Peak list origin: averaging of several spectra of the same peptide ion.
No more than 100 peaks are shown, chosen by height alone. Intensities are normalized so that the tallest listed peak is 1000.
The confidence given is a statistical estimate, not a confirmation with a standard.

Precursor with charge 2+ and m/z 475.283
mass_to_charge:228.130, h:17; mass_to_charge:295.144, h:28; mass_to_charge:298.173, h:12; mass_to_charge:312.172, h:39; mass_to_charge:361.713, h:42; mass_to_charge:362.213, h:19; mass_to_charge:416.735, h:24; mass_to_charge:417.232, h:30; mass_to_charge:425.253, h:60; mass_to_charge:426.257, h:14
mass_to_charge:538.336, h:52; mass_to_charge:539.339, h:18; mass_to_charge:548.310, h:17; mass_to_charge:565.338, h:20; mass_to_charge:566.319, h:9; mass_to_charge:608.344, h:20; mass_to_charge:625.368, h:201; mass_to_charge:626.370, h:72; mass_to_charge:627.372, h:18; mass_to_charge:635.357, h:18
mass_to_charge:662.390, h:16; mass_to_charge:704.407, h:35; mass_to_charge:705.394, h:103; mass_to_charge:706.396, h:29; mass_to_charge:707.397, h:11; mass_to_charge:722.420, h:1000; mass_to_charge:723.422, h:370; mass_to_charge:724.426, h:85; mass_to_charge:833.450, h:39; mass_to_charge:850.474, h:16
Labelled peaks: 312.17 [y2 +HR]; 425.25 [y3 +I]; 538.34 [y4 +I]; 625.37 [y5 +S]; 722.42 [y6 +P]; 361.71 [y6 2+]; 850.47 [y7 +Q]; 228.13 [b2 +VQ]; 295.14 [y2-NH3]; 608.34 [y5-NH3]; 704.41 [y6-H2O]; 705.39 [y6-NH3]; 833.45 [y7-NH3]; 416.74 [y7-H2O 2+]; 417.23 [y7-NH3 2+]; 298.17 [internal PSI]; 548.31 [internal PSIIH]; 362.21 [y6 2+ 13C]; 426.26 [y3 13C]; 539.34 [y4 13C]; 626.37 [y5 13C]; 627.37 [y5 13C2]; 706.40 [y6-NH3 13C]; 707.40 [y6-NH3 13C2]; 723.42 [y6 13C]; 724.43 [y6 13C2]
Candidate sequences:
1) VQPSIIHR, 99%
Calculated monoisotopic mass: 948.5505 Da
Intensity explained: 97%
Residues the ladder does not order: H7-R8

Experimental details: Source organism: Zea mays. Frag. method: CID.